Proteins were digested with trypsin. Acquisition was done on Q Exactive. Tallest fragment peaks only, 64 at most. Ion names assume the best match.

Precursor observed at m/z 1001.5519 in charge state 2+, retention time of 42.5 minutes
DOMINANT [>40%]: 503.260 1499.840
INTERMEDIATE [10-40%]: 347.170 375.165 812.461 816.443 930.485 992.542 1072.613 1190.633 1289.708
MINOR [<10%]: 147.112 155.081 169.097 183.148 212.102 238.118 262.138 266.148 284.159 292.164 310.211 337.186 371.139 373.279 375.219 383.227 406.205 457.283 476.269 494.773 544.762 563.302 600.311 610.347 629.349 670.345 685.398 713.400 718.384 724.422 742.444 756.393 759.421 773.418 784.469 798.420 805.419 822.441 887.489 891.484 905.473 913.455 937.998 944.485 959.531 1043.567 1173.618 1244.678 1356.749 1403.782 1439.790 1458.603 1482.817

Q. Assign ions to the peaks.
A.
147.112 y1+ +K
262.138 y2+ +D
375.219 y3+ +L
476.269 y4+ +T
563.302 y5+ +S
759.421 y7+ +PV
816.443 y8+ +G
930.485 y9+ +N
1043.567 y10+ +I
1190.633 y11+ +F
1289.708 y12+ +V
1499.840 y14+ +PI
155.081 b2+ +PG
212.102 b3+ +G
375.165 b4+ +Y
503.260 b5+ +K
600.311 b6+ +P
713.400 b7+ +I
812.461 b8+ +V
959.531 b9+ +F
1072.613 b10+ +I
1439.790 b14+
913.455 y9-NH3+
1173.618 y11-NH3+
1482.817 y14-NH3+
887.489 y16-NH3++
347.170 a4+
685.398 a7+
784.469 a8+
992.542 precursor-H2O++
266.148 internal PVS-H2O
284.159 internal PVS
292.164 internal YK
310.211 internal PIV
406.205 internal GGYK

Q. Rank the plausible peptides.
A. {"PGGYKPIVFINGPVSTLDK": "99%"}

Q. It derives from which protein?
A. Probable alpha,alpha-trehalose-phosphate synthase [UDP-forming] 11 (TPS11, Q9ZV48), residues 398 to 416 (shared; other genes: 3).

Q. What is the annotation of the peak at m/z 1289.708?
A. The signal at m/z 1289.708 is annotated y12+: the last 12 residues (VFINGPVSTLDK), charge 1+.